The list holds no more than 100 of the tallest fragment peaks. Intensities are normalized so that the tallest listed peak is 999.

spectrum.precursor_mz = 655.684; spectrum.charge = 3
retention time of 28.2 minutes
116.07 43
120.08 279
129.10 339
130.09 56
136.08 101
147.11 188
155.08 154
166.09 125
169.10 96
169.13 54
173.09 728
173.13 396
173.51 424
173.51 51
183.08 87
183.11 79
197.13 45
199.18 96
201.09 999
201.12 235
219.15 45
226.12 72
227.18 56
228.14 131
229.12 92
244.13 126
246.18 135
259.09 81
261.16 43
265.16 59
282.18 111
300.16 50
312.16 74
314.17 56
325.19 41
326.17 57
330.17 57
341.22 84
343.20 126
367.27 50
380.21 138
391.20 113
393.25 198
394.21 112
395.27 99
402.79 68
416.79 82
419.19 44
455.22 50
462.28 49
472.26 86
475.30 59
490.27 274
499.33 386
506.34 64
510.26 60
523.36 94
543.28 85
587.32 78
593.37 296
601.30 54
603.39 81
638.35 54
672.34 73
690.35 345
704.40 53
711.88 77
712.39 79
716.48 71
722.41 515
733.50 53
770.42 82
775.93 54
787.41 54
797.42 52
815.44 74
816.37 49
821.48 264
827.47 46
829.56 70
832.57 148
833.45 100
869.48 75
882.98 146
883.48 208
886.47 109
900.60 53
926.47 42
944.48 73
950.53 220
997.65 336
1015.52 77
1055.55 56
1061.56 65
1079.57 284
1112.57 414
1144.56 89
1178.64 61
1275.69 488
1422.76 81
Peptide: AEVDKFPVEEVESIFVK
Probability correct: 0.99
Modified residues: none | Molecular formula: C91H141N19O29 | Bond coverage: 15 of 16 | Protein: Protein PET18 (PET18, P25362) | Protein positions: 184-200 | Observed mass: 1964.030 Da | Residues whose order the peaks leave open: A1-E2
Assigned peaks:
mz,ion
147.11,y1
246.18,y2
393.25,y3
197.13,y3 2+
506.34,y4
593.37,y5
722.41,y6
821.48,y7
950.53,y8
1079.57,y9
1178.64,y10
1275.69,y11
638.35,y11 2+
1422.76,y12
711.88,y12 2+
775.93,y13 2+
833.45,y14 2+
882.98,y15 2+
201.09,b2
300.16,b3
543.28,b5
690.35,b6
787.41,b7
394.21,b7 2+
886.47,b8
1015.52,b9
1144.56,b10
129.10,y1-H2O
130.09,y1-NH3
704.40,y6-H2O
1061.56,y9-H2O
183.08,b2-H2O
672.34,b6-H2O
173.09,a2
173.13,int. SI-CO
183.11,int. SI-H2O
201.12,int. SI
229.12,int. EV
244.13,int. DK
259.09,int. EE
261.16,int. IF
312.16,int. ESI-H2O
326.17,int. PVE
330.17,int. ESI
343.20,int. VDK
391.20,int. DKF
455.22,int. PVEE
490.27,int. VDKF
120.08,immonium F
712.39,y12 2+ M+1
883.48,y15 2+ M+1

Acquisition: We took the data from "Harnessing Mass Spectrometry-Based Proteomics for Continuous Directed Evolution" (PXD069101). Sample source (organism): Saccharomyces cerevisiae. The proteins were cleaved with trypsin. The data were collected using HCD fragmentation.